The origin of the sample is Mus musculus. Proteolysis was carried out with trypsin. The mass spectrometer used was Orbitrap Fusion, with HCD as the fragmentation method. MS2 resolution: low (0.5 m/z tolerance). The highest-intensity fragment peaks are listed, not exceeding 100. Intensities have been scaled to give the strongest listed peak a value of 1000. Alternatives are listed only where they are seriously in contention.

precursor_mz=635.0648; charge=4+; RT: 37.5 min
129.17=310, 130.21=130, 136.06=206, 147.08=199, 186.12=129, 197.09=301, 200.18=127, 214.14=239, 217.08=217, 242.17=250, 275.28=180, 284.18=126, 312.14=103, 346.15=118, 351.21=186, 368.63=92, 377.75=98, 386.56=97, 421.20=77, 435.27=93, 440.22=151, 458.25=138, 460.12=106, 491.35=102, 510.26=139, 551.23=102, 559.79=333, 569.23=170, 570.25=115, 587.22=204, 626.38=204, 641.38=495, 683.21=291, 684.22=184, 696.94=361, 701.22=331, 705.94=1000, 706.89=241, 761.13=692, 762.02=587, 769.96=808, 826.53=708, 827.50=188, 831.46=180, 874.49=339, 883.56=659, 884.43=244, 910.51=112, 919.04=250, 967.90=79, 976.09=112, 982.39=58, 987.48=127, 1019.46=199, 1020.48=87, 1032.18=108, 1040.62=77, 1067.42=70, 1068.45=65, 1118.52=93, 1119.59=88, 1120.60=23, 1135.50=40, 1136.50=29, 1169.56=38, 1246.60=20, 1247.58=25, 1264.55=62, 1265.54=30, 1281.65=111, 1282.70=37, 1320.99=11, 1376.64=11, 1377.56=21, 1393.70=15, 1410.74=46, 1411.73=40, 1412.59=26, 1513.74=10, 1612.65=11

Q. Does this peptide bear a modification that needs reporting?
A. The answer is no.

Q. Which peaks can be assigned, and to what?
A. 136.06 imm(Y), 147.08 y1, 214.14 a2, 242.17 b2, 275.28 y2, 312.14 b3-NH3, 351.21 b6++, 440.22 b4-H2O, 458.25 b4, 510.26 y8++, 559.79 y9++, 569.23 b5-H2O, 587.22 b5, 641.38 y10++, 683.21 b6-H2O, 696.94 y11-H2O++, 701.22 b6, 705.94 y11++, 769.96 y12++, 826.53 y13++, 874.49 y14-H2O++, 883.56 y14++, 919.04 y15++, 976.09 y16++, 982.39 b9-NH3, 1019.46 y8, 1020.48 y8 M+1, 1040.62 y17++, 1067.42 b18++, 1118.52 y9, 1264.55 y10-NH3, 1265.54 y10-NH3 M+1, 1281.65 y10, 1282.70 y10 M+1, 1410.74 y11, 1411.73 y11 M+1

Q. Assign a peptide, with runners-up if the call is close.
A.
#1 QLSEENANLQEYVEKETQEKK (99%)

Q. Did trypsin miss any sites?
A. n = 2; after K15 and K20.

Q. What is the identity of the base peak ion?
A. The ion observed at m/z 705.94 is y11++. It represents the last 11 residues (EYVEKETQEKK), charge 2+.

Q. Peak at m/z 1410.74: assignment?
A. The peak at m/z 1410.74 comes from y11, that is, the last 11 residues (EYVEKETQEKK), charge 1+.

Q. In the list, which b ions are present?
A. b2, b4, b5, b6 and b18.